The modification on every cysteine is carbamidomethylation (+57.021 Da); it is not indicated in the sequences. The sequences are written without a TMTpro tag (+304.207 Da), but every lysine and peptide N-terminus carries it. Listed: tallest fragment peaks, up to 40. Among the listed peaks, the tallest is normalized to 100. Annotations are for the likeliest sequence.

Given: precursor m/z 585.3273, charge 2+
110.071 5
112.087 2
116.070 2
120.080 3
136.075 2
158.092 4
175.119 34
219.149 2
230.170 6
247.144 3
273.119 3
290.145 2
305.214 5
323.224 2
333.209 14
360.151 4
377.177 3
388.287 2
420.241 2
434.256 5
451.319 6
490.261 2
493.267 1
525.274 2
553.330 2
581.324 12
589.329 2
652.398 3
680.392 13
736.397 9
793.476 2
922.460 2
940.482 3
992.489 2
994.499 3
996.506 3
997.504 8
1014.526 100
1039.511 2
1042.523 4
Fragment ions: [(175.12, "y1+ +R"), (290.15, "y2+ +D"), (377.18, "y3+ +S"), (490.26, "y4+ +I"), (589.33, "y5+ +V"), (736.40, "y6+ +F"), (434.26, "b1+ +E"), (581.32, "b2+ +F"), (680.39, "b3+ +V"), (793.48, "b4+ +I"), (158.09, "y1-NH3+"), (273.12, "y2-NH3+"), (360.15, "y3-NH3+"), (553.33, "a2+"), (652.40, "a3+"), (112.09, "immonium R-NH3"), (120.08, "immonium F"), (305.21, "cleaved tag")]
Match: EFVISDR (firm, 99%)
Modified residues: only the fixed ones
Formula: C46[13C]7H85N11[15N]2O16
Monoisotopic mass: 1168.6413 Da
Explained intensity: 38%
Cleavages seen: 6 of 6
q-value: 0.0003
Organism: Mus musculus
Measured neutral mass: 1168.640 Da
Order not fixed by the main ion series: none

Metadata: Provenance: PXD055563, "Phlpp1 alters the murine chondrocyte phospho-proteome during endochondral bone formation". Species of origin: Mus musculus. Experimental condition: material: chondrocytes; extract: total protein (unenriched); fraction: 10. Enzyme used for proteolysis: trypsin. Instrument for these spectra: Orbitrap Fusion Lumos.